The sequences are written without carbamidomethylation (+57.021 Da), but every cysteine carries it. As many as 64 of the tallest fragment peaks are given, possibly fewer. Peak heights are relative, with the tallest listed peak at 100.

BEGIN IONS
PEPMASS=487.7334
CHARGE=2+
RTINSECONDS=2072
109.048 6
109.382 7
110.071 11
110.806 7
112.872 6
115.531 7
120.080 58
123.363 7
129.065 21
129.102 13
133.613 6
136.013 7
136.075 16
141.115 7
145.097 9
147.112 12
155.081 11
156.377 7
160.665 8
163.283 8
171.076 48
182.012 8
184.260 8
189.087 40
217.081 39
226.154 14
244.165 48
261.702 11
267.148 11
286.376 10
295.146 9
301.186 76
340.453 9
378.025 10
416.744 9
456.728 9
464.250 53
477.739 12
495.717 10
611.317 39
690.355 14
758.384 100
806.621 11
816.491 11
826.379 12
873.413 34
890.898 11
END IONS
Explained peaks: y1 = 147.112; y2 = 244.165; y3 = 301.186; y4 = 464.250; y5 = 611.317; y6 = 758.384; y7 = 873.413; b2 = 217.081; y1-18 = 129.102; y2-18 = 226.154; a2 = 189.087; int GP = 155.081; int FF-28 = 267.148; int FF = 295.146; imm(F) = 120.080; imm(Y) = 136.075
Possible sequences:
1. TDFFYGPK - 99%
Mass error: -2.3 ppm
Explained intensity: 64%
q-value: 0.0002
Source protein: Translocation and assembly module TamB C-terminal domain-containing protein (Fjoh_1899, A5FIP0)
Residues: 396-403
Taxon: Flavobacterium johnsoniae

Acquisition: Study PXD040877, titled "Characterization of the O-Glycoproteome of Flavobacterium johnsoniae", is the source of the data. The biological source of the sample is Flavobacterium johnsoniae UW101. Recorded for this sample: strain: UW101; extract: SDS-PAGE gel bands, trypsin digest. The proteins were cleaved with trypsin. Mass spectrometer: Orbitrap Fusion Lumos.